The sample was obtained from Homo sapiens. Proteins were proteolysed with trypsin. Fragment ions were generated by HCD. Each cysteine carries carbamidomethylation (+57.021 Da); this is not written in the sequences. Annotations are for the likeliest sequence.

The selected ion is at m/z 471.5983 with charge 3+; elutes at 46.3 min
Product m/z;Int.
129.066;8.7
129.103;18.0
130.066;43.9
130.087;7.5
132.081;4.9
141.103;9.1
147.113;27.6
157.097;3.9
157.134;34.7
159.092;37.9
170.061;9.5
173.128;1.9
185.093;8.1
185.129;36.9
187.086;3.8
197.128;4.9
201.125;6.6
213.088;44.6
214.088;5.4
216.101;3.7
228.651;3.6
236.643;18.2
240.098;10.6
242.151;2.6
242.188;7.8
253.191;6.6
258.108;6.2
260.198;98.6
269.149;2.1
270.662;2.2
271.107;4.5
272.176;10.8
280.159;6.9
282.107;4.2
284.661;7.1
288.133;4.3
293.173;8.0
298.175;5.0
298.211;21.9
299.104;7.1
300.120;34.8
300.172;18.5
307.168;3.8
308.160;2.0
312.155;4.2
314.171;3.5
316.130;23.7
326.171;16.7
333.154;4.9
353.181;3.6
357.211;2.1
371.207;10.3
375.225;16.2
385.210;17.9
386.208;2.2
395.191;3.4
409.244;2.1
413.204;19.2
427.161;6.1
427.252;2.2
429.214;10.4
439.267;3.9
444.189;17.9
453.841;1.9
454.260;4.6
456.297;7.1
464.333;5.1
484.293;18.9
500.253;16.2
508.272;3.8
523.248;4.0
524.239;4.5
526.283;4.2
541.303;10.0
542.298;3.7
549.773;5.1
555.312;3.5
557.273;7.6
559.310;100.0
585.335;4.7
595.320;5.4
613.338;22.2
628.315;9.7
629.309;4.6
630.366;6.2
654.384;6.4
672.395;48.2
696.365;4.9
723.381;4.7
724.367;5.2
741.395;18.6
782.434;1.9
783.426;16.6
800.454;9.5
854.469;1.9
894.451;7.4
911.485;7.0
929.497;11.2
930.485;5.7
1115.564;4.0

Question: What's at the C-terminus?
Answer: It is lysine (K).

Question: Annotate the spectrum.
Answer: 147.113 (y1 +K) | 260.198 (y2 +I) | 375.225 (y3 +D) | 236.643 (y4++ +P) | 559.310 (y5 +S) | 280.159 (y5++) | 672.395 (y6 +L) | 800.454 (y7 +Q) | 929.497 (y8 +E) | 185.129 (b2 +LA) | 298.211 (b3 +I) | 484.293 (b4 +W) | 613.338 (b5 +E) | 741.395 (b6 +Q) | 129.103 (y1-H2O) | 130.087 (y1-NH3) | 242.188 (y2-H2O) | 357.211 (y3-H2O) | 541.303 (y5-H2O) | 654.384 (y6-H2O) | 783.426 (y7-NH3) | 911.485 (y8-H2O) | 549.773 (y9-NH3++) | 595.320 (b5-H2O) | 723.381 (b6-H2O) | 724.367 (b6-NH3) | 157.134 (a2) | 456.297 (a4) | 157.097 (internal SP-CO) | 173.128 (internal LS-CO) | 185.093 (internal SP) | 201.125 (internal LS) | 213.088 (internal PD) | 240.098 (internal EQ-H2O) | 242.151 (internal QL) | 258.108 (internal EQ) | 272.176 (internal IW-CO) | 282.107 (internal SPD-H2O) | 288.133 (internal WE-CO) | 298.175 (internal LSP) | 300.120 (internal SPD) | 300.172 (internal IW) | 316.130 (internal WE) | 326.171 (internal PDI) | 371.207 (internal AIW) | 413.204 (internal LSPD) | 429.214 (internal IWE) | 444.189 (internal WEQ) | 500.253 (internal AIWE) | 557.273 (internal IWEQ) | 159.092 (immonium W)

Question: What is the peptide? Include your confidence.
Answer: LAIWEQLSPDIK
Probability: 99%

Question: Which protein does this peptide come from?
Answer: Dehydrogenase/reductase SDR family member 9 (DHRS9, Q9BPW9), residues 224 to 235.

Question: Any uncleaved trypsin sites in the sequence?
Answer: The peptide contains none.